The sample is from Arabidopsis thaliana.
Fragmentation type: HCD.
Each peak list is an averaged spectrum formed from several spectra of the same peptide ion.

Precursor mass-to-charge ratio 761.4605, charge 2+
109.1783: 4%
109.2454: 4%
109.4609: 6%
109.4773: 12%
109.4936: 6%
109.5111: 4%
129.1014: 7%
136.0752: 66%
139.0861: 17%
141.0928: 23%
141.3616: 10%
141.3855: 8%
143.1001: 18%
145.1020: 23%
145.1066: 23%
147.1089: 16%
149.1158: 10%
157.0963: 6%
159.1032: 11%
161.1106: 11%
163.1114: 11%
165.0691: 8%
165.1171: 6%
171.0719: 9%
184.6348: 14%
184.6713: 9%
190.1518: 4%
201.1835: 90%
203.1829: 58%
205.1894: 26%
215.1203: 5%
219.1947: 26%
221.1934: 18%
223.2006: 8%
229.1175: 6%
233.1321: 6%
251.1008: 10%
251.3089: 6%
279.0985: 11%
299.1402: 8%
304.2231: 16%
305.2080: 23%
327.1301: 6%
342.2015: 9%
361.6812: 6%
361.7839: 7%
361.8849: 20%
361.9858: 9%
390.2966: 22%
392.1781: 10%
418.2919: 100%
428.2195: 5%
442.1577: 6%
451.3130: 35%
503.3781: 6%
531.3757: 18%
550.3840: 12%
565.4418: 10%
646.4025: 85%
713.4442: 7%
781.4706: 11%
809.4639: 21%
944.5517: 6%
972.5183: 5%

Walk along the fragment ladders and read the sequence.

The precursor, m/z 761.4605 with charge state 2+, has neutral mass 1520.906 Da.

Stepping through the y ions from the C-terminus, beginning from water plus a proton (19.018):
y1 451.3130: +432.2952 = K(+304.21)
y2 550.3840: +99.0710 = V
y3 713.4442: +163.0602 = Y
From: last y ion; to: whole peptide (MH+); difference: 808.47 = an open gap

Beginning at a proton (1.007), read the b ions from the N-terminus:
b1 418.2919: +417.2846 = L/I with the terminal +304.21
b2 531.3757: +113.0838 = L/I
b3 646.4025: +115.0268 = D
b4 809.4639: +163.0614 = Y
b5 972.5183: +163.0544 = Y
Remaining mass between the last b ion and MH+ - H2O: 531.38 = possibly K(+304.21) + V

Matched to [iTRAQ8plex]-LIDYYVK[iTRAQ8plex], 1520.906 Da calc. Note that the steps do not separate L from I.

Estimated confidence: firm
Peaks accounted for:
y1: 451.3130
y2: 550.3840
y3: 713.4442
b1: 418.2919
b2: 531.3757
b3: 646.4025
b4: 809.4639
b5: 972.5183
a1: 390.2966
a2: 503.3781
a4: 781.4706
int IDY: 392.1781
int DYY: 442.1577
immonium Y: 136.0752
tag ion: 305.2080